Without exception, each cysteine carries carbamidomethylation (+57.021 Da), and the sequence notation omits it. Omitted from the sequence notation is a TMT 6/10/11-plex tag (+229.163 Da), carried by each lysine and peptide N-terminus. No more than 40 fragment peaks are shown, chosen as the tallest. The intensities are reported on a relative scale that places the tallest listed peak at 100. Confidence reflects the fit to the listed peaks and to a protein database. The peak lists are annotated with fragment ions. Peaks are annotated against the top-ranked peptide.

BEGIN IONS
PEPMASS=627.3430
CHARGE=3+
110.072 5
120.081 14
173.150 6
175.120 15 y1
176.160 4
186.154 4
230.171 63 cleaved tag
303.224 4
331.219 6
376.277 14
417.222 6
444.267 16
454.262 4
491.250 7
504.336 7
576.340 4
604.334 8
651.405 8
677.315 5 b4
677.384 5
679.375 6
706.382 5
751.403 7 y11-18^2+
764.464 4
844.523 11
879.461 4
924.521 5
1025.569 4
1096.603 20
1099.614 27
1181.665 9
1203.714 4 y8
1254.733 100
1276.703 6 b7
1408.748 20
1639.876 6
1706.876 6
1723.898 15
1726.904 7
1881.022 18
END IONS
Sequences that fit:
1. MNSDEIKMQLGR (90%)
Molecular formula: C73[13C]8H140N20[15N]2O24S2 | Precursor mass error: +0.6 ppm | Matched intensity: 20% | Bond coverage: 3 of 11 | Protein match: Large subunit GTPase 1 homolog (LSG1, Q9H089) | Location: 570-581 | Taxon: Homo sapiens | Precursor neutral mass: 1879.007 Da | Residues whose order the peaks leave open: M1-D4, E5-K7, M8-G11

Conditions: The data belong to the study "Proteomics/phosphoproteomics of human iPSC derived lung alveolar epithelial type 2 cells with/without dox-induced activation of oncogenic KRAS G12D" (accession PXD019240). The sample material stems from Homo sapiens. Sample details: strain: iPSC line with NKX2-1 GFP and SFTPC tdTomato reporters; material: iPSC-derived alveolar epithelial type 2 cells; genotype: doxycycline-inducible KRAS G12D in AAVS1; extract: whole proteome; tmt mix: doxycycline vs vehicle. The protein sample was treated with trypsin for digestion. The instrument was Q Exactive HF-X. The peak lists were processed by MaxQuant, which moves fragments of known charge to their 1+ m/z.